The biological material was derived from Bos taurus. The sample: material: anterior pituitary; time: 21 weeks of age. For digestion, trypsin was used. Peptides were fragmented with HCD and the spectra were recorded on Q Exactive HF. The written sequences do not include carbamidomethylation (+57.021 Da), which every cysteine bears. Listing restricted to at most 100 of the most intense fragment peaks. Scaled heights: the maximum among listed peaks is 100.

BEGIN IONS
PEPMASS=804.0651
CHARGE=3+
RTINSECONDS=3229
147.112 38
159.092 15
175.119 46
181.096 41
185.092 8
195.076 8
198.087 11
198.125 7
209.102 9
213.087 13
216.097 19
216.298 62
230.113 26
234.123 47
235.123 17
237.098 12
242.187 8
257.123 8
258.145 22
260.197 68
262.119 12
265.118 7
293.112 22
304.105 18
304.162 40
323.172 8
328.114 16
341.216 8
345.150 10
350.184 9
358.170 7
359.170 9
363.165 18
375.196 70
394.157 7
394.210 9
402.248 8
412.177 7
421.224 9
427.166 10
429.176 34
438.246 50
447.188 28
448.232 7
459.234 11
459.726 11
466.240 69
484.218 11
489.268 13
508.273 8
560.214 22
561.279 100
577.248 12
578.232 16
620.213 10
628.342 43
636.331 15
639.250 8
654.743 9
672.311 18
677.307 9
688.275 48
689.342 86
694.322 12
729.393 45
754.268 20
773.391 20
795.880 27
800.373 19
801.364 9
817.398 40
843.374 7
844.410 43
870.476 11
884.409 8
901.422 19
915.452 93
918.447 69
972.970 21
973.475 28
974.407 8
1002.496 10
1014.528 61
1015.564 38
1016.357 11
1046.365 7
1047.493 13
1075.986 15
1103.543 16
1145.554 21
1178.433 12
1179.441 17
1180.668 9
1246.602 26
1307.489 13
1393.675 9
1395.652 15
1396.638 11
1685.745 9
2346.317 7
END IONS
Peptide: SGIAHPGPAAGVYETTQHFNDIK
Probability: 90%
Could also be: -
PTMs: none; Elemental formula: C107H160N30O34; Monoisotopic mass: 2409.1713 Da; Precursor mass error: +0.9 ppm; Share of listed intensity explained: 25%; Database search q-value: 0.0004; Protein's organism: Bos taurus; Neutral mass: 2409.173 Da
Identified fragments:
147.112 y1
242.187 y2-H2O
258.145 b3
260.197 y2
323.172 int. PGPA
350.184 b8-H2O++
394.157 int. YET
394.210 int. PGPAA
421.224 b10-H2O++
438.246 a5
448.232 b5-H2O
466.240 b5
489.268 y4
508.273 b12++
636.331 y5
773.391 y6
884.409 y7-NH3
915.452 y17-H2O++
972.970 y18++
973.475 y18++ M+1
1002.496 y8
1075.986 b21++
1103.543 y9
1395.652 y11